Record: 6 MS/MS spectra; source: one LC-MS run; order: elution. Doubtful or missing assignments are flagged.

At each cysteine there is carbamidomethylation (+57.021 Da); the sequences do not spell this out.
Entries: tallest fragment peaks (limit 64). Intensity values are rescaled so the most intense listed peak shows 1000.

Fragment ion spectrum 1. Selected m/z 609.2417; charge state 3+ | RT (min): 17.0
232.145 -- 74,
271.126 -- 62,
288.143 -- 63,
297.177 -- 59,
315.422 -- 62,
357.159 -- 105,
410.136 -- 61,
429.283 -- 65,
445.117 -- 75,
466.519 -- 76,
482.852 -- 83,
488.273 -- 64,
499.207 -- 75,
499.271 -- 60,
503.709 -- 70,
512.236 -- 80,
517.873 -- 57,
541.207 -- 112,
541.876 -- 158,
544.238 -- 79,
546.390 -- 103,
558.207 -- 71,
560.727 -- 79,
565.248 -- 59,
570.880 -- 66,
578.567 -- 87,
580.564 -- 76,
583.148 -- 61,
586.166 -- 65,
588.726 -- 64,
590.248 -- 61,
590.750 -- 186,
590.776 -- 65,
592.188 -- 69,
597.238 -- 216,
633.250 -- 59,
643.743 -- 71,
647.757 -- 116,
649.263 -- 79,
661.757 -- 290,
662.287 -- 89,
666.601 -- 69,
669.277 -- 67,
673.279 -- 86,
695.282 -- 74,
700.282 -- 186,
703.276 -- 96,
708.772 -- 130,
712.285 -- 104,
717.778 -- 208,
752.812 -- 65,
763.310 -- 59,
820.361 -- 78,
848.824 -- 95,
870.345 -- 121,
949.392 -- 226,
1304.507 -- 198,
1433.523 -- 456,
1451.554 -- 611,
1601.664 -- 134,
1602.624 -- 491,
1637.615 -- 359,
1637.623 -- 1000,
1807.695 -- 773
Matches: {"STWEEEDSGY[+79.9663]GSSRR": 0.85}
Modified residues: phosphorylation on Y10 | Formula: C71H105N22O33P | Calculated monoisotopic mass: 1824.6952 Da | Intensity explained: 36% | Stretches of unproven order: S1-T2, E6-D7, S8-R15
Peaks accounted for:
ion	m/z
b3-H2O	357.159
SGY[+79.9663]G internal	445.117
y10-NH3++	588.726
y10++	597.238
b5	633.250
y11++	661.757
y8	949.392
y11-H2O	1304.507
y12-H2O	1433.523
y12	1451.554
y13	1637.623

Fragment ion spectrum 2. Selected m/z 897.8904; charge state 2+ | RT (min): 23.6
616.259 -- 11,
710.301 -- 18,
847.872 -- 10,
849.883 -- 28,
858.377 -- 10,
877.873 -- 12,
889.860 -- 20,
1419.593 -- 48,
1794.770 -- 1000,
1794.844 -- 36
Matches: {"FLDTSHY[+79.9663]STAGSSSVR": 0.40}
Peaks accounted for:
ion	m/z
y11++	616.259
y13++	710.301
y13	1419.593
p	1794.770

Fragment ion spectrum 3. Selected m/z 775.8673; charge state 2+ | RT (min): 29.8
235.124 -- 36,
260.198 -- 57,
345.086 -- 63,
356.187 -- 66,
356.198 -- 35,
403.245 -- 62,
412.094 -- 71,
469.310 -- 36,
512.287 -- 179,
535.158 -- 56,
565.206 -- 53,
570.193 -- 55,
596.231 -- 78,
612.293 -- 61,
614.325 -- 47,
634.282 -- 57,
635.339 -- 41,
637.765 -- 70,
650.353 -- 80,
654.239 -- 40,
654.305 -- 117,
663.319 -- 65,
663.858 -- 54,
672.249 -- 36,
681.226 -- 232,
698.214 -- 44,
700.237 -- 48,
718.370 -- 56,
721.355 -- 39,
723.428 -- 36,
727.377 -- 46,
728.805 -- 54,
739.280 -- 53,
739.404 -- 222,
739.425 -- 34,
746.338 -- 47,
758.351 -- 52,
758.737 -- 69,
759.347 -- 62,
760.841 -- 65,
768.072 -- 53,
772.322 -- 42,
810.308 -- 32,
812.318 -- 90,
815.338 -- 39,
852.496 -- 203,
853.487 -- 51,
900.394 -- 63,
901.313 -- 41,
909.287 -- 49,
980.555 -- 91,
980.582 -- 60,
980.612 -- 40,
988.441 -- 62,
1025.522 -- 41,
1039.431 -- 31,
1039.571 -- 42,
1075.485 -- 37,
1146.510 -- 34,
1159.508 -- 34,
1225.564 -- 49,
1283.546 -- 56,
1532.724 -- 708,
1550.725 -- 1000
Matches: {"EPTY[+79.9663]QLNIHDIK": 0.90, "EPT[+79.9663]YQLNIHDIK": 0.10}
Modified residues: phosphorylation on Y4 | Formula: C66H104N17O24P | Calculated monoisotopic mass: 1549.7178 Da | Intensity explained: 43% | Stretches of unproven order: E1-T3, N7-I8, H9-D10, I11-K12
Peaks accounted for under the best match:
ion	m/z
y2	260.198
y4	512.287
PTY[+79.9663]Q internal	570.193
y9++	612.293
b10-NH3++	637.765
y10-NH3++	654.305
b5-H2O	681.226
y6	739.404
b6	812.318
y7	852.496
y8	980.555
b8	1039.431
p	1550.725

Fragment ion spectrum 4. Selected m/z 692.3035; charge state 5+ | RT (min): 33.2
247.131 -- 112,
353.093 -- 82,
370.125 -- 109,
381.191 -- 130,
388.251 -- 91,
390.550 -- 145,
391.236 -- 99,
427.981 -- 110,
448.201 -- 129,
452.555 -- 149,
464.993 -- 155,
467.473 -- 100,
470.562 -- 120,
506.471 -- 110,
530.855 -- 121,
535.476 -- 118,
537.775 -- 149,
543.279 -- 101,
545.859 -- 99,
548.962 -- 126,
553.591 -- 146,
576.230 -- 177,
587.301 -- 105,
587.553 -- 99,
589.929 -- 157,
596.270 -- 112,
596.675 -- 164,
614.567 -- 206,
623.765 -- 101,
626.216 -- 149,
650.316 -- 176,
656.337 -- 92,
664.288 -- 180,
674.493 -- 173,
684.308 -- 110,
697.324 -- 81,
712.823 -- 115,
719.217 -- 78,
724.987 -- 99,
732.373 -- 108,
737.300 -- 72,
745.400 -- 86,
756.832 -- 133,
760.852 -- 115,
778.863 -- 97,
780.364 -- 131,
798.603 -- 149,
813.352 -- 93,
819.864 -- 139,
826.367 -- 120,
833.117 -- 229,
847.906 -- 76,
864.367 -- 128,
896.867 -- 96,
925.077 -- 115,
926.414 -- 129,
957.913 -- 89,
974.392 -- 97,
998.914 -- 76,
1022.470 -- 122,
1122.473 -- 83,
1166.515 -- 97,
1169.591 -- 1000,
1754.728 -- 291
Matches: {"EDDDVIVNKPHVS[+79.9663]DEEEEEPPFYHHPFK": 0.60}
Peaks accounted for:
ion	m/z
y3	391.236
y12++	778.863
b14-H2O++	813.352
y19-H3PO4++	1166.515
y9	1169.591
b15-H2O	1754.728

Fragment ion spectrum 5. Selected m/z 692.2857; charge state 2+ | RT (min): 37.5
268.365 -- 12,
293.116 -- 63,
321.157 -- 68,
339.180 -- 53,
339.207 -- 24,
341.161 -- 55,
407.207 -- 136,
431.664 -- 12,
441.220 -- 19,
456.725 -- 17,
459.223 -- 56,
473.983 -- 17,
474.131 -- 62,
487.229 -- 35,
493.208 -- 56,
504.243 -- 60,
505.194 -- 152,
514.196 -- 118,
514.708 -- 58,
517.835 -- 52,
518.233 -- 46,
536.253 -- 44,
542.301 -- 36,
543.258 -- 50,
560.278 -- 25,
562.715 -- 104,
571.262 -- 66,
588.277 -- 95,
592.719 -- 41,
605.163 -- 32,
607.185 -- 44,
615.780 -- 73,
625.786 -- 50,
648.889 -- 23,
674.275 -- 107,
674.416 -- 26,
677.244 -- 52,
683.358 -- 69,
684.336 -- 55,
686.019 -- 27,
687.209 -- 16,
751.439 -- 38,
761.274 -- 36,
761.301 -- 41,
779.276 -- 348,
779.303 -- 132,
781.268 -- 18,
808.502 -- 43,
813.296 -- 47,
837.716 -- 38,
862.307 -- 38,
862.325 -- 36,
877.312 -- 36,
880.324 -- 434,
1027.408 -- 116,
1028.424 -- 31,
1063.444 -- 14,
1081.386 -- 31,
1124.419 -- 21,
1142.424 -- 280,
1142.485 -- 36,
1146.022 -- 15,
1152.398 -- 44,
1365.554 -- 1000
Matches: {"QLDFTY[+79.9663]EMTR": 0.99}
Modified residues: phosphorylation on Y6 | Formula: C57H87N14O22PS | Calculated monoisotopic mass: 1382.5578 Da | Intensity explained: 41% | Stretches of unproven order: Q1-L2, M8-R10
Peaks accounted for:
ion	m/z
y3	407.207
y6-H2O++	431.664
b4	504.243
y7-H2O++	505.194
y7++	514.196
y4-H2O	518.233
y4	536.253
y8-H2O++	562.715
b5-NH3	588.277
TY[+79.9663]EM internal	605.163
y5-H2O	761.274
y5	779.276
y6-H2O	862.325
y6	880.324
y7	1027.408
y8-H2O	1124.419
y8	1142.424

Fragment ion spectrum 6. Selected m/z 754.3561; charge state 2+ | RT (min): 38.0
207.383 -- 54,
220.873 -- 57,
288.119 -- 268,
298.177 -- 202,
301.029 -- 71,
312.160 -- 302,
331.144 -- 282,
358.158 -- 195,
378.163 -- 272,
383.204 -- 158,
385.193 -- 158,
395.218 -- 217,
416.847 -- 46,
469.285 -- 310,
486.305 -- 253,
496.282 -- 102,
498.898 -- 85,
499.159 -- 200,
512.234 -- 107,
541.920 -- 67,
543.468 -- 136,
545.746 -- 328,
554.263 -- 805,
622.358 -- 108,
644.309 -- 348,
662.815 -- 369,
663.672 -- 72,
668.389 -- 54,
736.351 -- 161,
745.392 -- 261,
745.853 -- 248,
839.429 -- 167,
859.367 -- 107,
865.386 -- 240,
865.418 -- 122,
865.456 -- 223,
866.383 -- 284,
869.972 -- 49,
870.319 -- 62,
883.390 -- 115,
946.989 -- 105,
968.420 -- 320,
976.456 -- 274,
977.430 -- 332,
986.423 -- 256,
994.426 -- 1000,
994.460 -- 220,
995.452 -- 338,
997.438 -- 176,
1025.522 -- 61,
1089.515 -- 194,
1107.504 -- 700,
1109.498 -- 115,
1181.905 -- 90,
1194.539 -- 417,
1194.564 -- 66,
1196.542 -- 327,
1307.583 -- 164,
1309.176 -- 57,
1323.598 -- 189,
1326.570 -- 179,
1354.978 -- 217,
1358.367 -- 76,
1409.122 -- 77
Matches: {"ALESIEY[+79.9663]VQTFK": 0.99}
Modified residues: phosphorylation on Y7 | Formula: C66H103N14O24P | Calculated monoisotopic mass: 1506.7007 Da | Intensity explained: 34% | Stretches of unproven order: A1-L2, V8-K12
Peaks accounted for:
ion	m/z
b5-H2O	496.282
y8-NH3++	545.746
y8++	554.263
y5	622.358
p-NH3++	745.853
y6	865.386
y7	994.426
y8-H2O	1089.515
y8	1107.504
y9	1194.539
b10-H2O	1196.542
y10	1323.598

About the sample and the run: Sample from Homo sapiens. Experimental condition: strain: HEK293T; material: cell lysate; extract: TiO2 phosphopeptide enrichment. The digest was prepared with trypsin.